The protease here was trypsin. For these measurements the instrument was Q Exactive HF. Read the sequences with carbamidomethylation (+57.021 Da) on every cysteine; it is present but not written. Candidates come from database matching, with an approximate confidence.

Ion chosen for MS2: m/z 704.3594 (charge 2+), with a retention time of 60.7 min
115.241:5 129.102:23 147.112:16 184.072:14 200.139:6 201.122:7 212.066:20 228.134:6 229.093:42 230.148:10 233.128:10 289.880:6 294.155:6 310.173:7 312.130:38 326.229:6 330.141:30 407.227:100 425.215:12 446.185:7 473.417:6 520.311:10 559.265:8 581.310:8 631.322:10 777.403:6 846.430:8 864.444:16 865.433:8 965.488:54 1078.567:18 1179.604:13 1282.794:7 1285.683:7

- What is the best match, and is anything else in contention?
  NNTITSEQIPYK
Certainty: confident, 99%

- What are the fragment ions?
  y3 (407.227) | y8 (965.488) | b2 (229.093) | b3-H2O (312.130) | b3 (330.141) | y1-H2O (129.102) | b2-NH3 (212.066) | y9 (1078.567) | y7 (864.444) | y1 (147.112) | y10 (1179.604) | b4-H2O (425.215) | y4 (520.311) | y7-H2O (846.430) | y10-H2O++ (581.310) | y2 (310.173) | int(TSEQ) (446.185) | y6 (777.403)

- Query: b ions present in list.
  b2 and b3.

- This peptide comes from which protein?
  Permease (BATR1942_18390, A0ABN3ZFQ2), residues 210 to 221.

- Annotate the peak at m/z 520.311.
  m/z: 520.311 | Ion: y4 | Description: the last 4 residues (IPYK), charge 1+